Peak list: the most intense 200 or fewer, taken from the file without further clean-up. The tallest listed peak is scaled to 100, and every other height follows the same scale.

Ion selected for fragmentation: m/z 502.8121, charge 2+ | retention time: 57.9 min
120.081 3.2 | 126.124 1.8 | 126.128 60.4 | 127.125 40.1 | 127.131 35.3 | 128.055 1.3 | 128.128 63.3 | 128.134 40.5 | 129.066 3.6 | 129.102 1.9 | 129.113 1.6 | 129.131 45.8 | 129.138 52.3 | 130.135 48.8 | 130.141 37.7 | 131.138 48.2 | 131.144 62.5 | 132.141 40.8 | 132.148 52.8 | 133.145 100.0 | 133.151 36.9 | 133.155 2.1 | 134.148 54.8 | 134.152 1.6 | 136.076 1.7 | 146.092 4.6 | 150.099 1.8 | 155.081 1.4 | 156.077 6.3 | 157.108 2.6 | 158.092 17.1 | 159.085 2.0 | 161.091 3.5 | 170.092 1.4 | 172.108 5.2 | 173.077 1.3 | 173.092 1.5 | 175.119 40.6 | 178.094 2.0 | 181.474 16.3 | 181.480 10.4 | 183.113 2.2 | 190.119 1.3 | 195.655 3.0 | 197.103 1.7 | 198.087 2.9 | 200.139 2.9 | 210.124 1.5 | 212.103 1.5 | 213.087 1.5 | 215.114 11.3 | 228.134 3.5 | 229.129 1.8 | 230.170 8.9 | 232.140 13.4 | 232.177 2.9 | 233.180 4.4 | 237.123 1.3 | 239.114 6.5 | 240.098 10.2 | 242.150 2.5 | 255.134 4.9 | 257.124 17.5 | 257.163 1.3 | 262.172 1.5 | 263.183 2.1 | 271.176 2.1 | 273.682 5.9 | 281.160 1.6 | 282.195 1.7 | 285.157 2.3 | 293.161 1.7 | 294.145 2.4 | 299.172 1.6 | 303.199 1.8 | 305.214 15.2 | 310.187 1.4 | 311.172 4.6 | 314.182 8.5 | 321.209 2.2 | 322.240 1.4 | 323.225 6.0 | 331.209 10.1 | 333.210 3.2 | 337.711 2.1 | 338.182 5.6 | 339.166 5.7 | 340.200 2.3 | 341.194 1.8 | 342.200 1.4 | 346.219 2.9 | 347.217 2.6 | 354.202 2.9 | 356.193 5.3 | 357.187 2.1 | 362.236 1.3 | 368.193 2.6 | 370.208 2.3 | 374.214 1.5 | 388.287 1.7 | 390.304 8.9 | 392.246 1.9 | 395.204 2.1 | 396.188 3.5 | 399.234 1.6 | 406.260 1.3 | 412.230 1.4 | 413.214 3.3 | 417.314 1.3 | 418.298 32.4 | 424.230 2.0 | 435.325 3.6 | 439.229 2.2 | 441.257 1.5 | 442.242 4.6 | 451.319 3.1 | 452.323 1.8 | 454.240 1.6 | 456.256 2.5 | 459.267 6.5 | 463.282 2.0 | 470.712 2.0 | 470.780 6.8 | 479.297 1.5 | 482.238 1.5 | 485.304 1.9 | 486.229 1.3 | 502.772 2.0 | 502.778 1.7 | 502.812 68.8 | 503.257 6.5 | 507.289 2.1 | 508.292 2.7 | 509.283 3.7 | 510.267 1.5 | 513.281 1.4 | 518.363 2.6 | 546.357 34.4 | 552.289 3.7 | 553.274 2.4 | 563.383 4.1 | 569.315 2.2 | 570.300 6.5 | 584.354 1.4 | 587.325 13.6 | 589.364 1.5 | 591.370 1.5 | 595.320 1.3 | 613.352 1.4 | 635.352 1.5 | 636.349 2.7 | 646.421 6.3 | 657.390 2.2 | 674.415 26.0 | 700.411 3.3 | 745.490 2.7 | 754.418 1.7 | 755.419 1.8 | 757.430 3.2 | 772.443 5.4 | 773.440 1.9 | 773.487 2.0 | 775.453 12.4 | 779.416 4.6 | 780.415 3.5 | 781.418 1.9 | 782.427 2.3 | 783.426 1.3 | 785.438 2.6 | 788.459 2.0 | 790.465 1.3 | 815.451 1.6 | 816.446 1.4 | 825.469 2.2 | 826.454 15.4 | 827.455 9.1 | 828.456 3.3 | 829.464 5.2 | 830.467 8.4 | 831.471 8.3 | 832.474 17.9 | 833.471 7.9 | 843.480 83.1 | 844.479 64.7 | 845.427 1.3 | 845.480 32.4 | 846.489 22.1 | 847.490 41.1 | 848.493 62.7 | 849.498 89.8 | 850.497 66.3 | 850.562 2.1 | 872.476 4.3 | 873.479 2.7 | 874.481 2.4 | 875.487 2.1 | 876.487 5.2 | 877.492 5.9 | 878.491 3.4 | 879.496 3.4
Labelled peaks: tag reporter at 133.145 | precursor^2 at 502.812 | tag reporter at 128.128 | tag reporter at 131.144 | tag reporter at 126.128 | tag reporter at 134.148 | tag reporter at 132.148 | tag reporter at 129.138 | tag reporter at 130.135 | tag reporter at 131.138 | tag reporter at 129.131 | tag reporter at 132.141 | y(1) at 175.119 | tag reporter at 128.134 | tag reporter at 127.125 | tag reporter at 130.141 | tag reporter at 133.151 | tag reporter at 127.131 | b(3) at 546.357 | b(1) at 418.298 | b(4) at 674.415 | int(AGQ) at 257.124 | y(1)-NH3 at 158.092 | cleaved tag at 305.214 | y(6) at 587.325 | y(2) at 232.140 | y(2)-NH3 at 215.114 | y(3) at 331.209 | a(1) at 390.304 | y(3)-NH3 at 314.182 | y(4) at 459.267 | y(6)-NH3 at 570.300 | a(4) at 646.421 | int(AGQV) at 356.193 | y(4)-NH3 at 442.242 | a(5) at 745.490 | y(1)-H2O at 157.108 | a(3) at 518.363 | int(GQV) at 285.157 | b(4)-NH3 at 657.390 | tag reporter at 133.155 | b(5) at 773.487 | tag reporter at 126.124 | immonium R at 129.113 | tag reporter at 134.152 | y(4)-H2O at 441.257
Top candidate: [+304.2071]-IAGQVGR [strong]
Mods: a TMTpro tag on the N-terminus
Bonds covered: 5 of 6
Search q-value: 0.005
Observed mass: 1003.610 Da
Order taken from the database: A2-G3

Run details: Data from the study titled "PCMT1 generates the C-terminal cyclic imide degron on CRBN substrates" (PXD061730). The study covers Homo sapiens and Mus musculus. Conditions of this sample: run type: fraction series; material: hippocampus; tmt channels: wild type and Crbn knockout mice (4 each); fraction: 10. The proteins underwent trypsin digestion. Instrument: Orbitrap Eclipse (fragmentation by HCD).